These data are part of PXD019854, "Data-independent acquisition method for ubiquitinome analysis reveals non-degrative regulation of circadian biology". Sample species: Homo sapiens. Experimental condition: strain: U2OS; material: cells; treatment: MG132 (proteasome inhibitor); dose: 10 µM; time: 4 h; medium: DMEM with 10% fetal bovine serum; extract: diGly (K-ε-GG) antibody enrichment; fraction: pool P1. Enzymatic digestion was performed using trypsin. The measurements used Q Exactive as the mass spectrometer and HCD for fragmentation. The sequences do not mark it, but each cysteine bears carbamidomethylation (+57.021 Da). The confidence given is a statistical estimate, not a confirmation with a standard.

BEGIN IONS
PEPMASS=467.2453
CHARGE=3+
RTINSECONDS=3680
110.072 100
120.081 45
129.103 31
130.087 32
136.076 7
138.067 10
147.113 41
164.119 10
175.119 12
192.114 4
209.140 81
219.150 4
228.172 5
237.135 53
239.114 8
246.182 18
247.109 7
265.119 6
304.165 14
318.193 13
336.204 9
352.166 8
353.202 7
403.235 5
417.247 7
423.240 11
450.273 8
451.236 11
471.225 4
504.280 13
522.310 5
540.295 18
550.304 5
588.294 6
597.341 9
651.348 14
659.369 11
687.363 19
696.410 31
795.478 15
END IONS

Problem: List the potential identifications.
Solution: EYITK[GG]FSLER
Match probability: 99%

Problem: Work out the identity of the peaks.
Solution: 175.119 y1, 304.165 y2, 417.247 y3, 504.280 y4, 651.348 y5, 265.119 a2, 120.081 F immonium, 136.076 Y immonium
Probably mixed in: HVVFGFVK (2+, m/z 466.77): 147.113 y1, 237.135 b2, 246.182 y2, 336.204 b3, 450.273 y4, 540.295 b5, 597.341 y5, 687.363 b6, 696.410 y6, 795.478 y7